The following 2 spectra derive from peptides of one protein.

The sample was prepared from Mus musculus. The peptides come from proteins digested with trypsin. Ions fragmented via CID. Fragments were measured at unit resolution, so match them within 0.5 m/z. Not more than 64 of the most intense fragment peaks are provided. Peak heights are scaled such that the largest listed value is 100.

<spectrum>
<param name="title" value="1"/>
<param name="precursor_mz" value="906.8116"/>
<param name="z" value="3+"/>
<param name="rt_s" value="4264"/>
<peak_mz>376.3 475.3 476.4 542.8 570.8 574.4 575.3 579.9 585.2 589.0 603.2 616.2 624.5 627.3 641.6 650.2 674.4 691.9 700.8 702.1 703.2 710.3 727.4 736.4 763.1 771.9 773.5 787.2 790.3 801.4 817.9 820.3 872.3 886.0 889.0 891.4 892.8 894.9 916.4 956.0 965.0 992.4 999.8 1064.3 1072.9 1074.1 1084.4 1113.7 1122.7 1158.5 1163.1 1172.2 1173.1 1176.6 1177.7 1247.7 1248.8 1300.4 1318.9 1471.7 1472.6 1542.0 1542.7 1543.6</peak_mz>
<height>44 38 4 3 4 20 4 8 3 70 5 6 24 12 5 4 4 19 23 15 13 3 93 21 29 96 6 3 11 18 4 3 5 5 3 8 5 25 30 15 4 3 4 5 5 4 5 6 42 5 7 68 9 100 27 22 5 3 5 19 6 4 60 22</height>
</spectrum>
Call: (tmt)-GSELGNEPASQTAAPSTTSEVVK(tmt) (99%)
Fragment annotation: 376.3 = y(1)+; 475.3 = y(2)+; 476.4 = y(2)+ isotope; 574.4 = y(3)+; 575.3 = y(3)+ isotope; 589.0 = y(9)++; 616.2 = b(4)+; 624.5 = y(10)++; 650.2 = b(11)++; 691.9 = b(12)-H2O++; 700.8 = b(12)++; 710.3 = y(12)++; 727.4 = b(13)-H2O++; 736.4 = b(13)++; 763.1 = b(14)-H2O++; 771.9 = b(14)++; 790.3 = y(5)+; 817.9 = y(14)++; 891.4 = y(6)+; 916.4 = b(7)+; 956.0 = b(18)-H2O++; 965.0 = b(18)++; 1072.9 = b(20)++; 1084.4 = b(9)+; 1122.7 = b(21)++; 1158.5 = y(9)-H2O+; 1163.1 = b(22)-H2O++; 1172.2 = b(22)++; 1176.6 = y(9)+; 1177.7 = y(9)+ isotope; 1247.7 = y(10)+; 1248.8 = y(10)+ isotope; 1471.7 = b(13)+; 1472.6 = b(13)+ isotope; 1542.7 = b(14)+; 1543.6 = b(14)+ isotope

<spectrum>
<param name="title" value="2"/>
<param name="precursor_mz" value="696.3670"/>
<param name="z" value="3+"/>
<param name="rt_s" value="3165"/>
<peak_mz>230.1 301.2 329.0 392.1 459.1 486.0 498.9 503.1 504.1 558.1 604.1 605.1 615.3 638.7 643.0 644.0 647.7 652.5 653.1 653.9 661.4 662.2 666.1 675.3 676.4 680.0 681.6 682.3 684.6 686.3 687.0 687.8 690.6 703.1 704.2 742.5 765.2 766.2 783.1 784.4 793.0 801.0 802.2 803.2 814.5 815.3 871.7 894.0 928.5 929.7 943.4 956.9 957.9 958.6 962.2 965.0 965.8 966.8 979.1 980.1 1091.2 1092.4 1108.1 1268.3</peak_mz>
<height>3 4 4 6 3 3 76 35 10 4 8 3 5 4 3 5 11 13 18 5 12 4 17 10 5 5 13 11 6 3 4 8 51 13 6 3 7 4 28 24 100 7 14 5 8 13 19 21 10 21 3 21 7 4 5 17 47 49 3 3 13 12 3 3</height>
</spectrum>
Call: (tmt)-ASDTVVC(cam)EGRPQVLNGR (99%)
Fragment annotation: 230.1 = y(4)++; 329.0 = y(3)-NH3+; 392.1 = y(7)++; 459.1 = y(4)+; 498.9 = y(9)++; 503.1 = b(3)+; 504.1 = b(3)+ isotope; 558.1 = y(5)+; 604.1 = b(4)+; 605.1 = b(4)+ isotope; 643.0 = y(11)++; 653.1 = b(10)++; 675.3 = a(5)+; 686.3 = y(6)+; 703.1 = b(5)+; 704.2 = b(5)+ isotope; 783.1 = y(7)+; 793.0 = y(14)++; 802.2 = b(6)+; 803.2 = b(6)+ isotope; 815.3 = b(13)++; 871.7 = b(14)++; 894.0 = y(16)++; 928.5 = b(15)++; 956.9 = b(16)++; 962.2 = b(7)+; 1091.2 = b(8)+

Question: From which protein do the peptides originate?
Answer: Membrane-associated phosphatidylinositol transfer protein 1 (Pitpnm1, O35954).

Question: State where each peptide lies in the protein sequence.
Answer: GSELGNEPASQTAAPSTTSEVVK (804-826), ASDTVVCEGRPQVLNGR (921-937).

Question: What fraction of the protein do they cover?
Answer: Coverage by residue: 40 of 1243 (3%).